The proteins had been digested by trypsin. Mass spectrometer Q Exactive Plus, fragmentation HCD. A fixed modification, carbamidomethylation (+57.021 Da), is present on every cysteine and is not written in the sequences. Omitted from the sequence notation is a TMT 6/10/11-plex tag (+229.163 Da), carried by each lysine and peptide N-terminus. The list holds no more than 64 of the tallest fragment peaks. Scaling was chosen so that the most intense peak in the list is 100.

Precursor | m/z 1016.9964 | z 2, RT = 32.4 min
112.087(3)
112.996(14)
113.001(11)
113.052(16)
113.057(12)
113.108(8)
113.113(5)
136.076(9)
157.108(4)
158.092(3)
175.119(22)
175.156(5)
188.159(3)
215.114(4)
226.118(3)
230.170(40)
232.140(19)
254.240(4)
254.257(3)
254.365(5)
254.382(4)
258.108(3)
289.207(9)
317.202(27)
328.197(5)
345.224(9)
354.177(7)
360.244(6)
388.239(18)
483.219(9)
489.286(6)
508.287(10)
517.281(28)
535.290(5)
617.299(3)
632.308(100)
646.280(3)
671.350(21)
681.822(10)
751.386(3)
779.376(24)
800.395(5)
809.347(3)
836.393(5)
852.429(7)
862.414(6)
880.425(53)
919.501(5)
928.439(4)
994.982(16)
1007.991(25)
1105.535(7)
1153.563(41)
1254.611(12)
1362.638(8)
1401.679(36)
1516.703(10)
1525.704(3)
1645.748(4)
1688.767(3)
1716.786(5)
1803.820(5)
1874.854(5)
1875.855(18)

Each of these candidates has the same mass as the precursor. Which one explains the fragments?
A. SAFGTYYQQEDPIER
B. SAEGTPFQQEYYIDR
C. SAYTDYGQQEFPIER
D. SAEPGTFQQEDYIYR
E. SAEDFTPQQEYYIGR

E - SAEDFTPQQEYYIGR. How many b and y ions match? 5 for A, 7 for B, 5 for C, 10 for D and 22 for E.

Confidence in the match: 99%
Fragment matches: 632.308 is b4 | 880.425 is b6 | 1153.563 is y9 | 230.170 is intact tag | 1401.679 is y11 | 517.281 is b3 | 317.202 is b1 | 1007.991 is parent-H2O++ | 779.376 is b5 | 175.119 is y1 | 671.350 is y5 | 232.140 is y2 | 388.239 is b2 | 1254.611 is y10 | 508.287 is y4 | 1516.703 is y12 | 345.224 is y3 | 483.219 is int(PQQE) | 136.076 is Imm-Y | 289.207 is a1 | 1362.638 is b10 | 1105.535 is b8 | 354.177 is int(PQQ) | 852.429 is a6 | 862.414 is b6-H2O | 360.244 is a2 | 489.286 is a3 | 1716.786 is y14 | 328.197 is y3-NH3 | 800.395 is y6 | 1645.748 is y13 | 157.108 is y1-H2O | 215.114 is y2-NH3 | 112.087 is Imm-R-NH3 | 158.092 is y1-NH3 | 1525.704 is b11 | 751.386 is a5 | 226.118 is int(PQ) | 809.347 is int(PQQEYY) | 646.280 is int(PQQEY) | 258.108 is int(QE) | 1688.767 is b12